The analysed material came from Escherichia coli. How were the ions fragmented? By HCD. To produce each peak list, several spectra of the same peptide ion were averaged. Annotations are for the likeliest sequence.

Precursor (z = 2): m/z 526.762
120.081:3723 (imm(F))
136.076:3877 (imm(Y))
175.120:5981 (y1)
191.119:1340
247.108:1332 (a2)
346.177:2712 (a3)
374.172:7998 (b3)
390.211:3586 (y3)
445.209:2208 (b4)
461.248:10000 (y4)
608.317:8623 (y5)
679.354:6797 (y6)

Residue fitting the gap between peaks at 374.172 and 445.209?
The observed gap, 71.037, agrees with the residue mass of alanine (A), 71.037.

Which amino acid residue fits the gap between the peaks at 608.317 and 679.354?
Gap of 71.037 observed, consistent with residue mass 71.037 for alanine (A).

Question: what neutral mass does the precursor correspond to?
It comes to 1051.509 Da, via (m/z − 1.00728) × 2.

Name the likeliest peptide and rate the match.
Q[-17.0265]YVAFASQR
Reliability: 0.99

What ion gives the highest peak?
What appears at m/z 461.248 is y4, namely the last 4 residues (ASQR), charge 1+.

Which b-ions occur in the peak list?
b3 and b4.

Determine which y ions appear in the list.
y1, y3, y4, y5 and y6.